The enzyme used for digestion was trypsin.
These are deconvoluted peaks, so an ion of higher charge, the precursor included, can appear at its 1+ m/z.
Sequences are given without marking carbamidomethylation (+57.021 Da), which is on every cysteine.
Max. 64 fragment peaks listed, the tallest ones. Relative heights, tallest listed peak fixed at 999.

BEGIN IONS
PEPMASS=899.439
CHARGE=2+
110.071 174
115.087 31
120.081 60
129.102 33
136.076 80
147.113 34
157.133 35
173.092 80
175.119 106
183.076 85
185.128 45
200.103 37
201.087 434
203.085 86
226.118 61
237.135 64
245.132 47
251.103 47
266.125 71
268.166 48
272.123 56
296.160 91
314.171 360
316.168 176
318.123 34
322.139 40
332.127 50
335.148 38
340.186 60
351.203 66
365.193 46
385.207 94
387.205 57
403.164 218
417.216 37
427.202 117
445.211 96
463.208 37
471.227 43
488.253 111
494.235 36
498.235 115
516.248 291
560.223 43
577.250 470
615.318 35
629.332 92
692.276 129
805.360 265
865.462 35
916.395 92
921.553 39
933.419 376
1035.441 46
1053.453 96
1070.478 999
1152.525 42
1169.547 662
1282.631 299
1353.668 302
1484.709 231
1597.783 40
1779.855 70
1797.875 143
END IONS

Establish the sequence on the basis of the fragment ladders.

With a charge of 2+, the precursor at m/z 899.439 amounts to 1796.863 Da as a neutral molecule.

y series, C-terminal end first, starting from the mass of water plus a proton (19.018):
y1 175.119: +156.101 = R
y2 335.148: +160.029 = C(+57.02)
y3 463.208: +128.060 = Q
y4 577.250: +114.042 = N
y5 692.276: +115.026 = D
y6 805.360: +113.084 = L/I
y7 933.419: +128.059 = Q
y8 1070.478: +137.059 = H
y9 1169.547: +99.069 = V
y10 1282.631: +113.084 = L/I
y11 1353.668: +71.037 = A
y12 1484.709: +131.041 = M
y13 1597.783: +113.074 = L/I
Remaining mass between the last y ion and MH+: 200.09 = perhaps A + E (order unknown)

With a proton (1.007) as the starting point, the b ladder from the N-terminus reads:
b2 201.087: +200.080 = perhaps A + E (order unknown)
b3 314.171: +113.084 = L/I
b4 445.211: +131.040 = M
b5 516.248: +71.037 = A
b6 629.332: +113.084 = L/I
b8 865.462: +236.130 = perhaps H + V (order unknown)

Sequence with mass gaps: <200.080>LMALVHQLDNQCR. Any L could be I.

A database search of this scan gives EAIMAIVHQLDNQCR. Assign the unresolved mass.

EA accounts for the 200.080 gap (calc. 200.080).
Its calculated mass is 1796.866 Da, and the precursor gives 1796.863.

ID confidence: very high
Labelled peaks: y8 = 1070.478; y9 = 1169.547; y4 = 577.250; b2 = 201.087; y7 = 933.419; b3 = 314.171; y11 = 1353.668; y10 = 1282.631; b5 = 516.248; y6 = 805.360; y12 = 1484.709; internal AIM = 316.168; imm. H = 110.071; prec = 1797.875; y5 = 692.276; b4-H2O = 427.202; b5-H2O = 498.235; b9-H2O^2 = 488.253; y1 = 175.119; y8-NH3 = 1053.453; b4 = 445.211; b6 = 629.332; y7-NH3 = 916.395; b3-H2O = 296.160; internal MA = 203.085; b2-H2O = 183.076; a2 = 173.092; internal HQ = 266.125; internal VH = 237.135; internal AIMA = 387.205; internal IM = 245.132; internal VHQ = 365.193; internal AI = 185.128; y4-NH3 = 560.223; y9-NH3 = 1152.525; y13 = 1597.783; y2 = 335.148; a4 = 417.216; y3 = 463.208; internal HQLD = 494.235; internal AI-CO = 157.133; b8 = 865.462; y2-NH3 = 318.123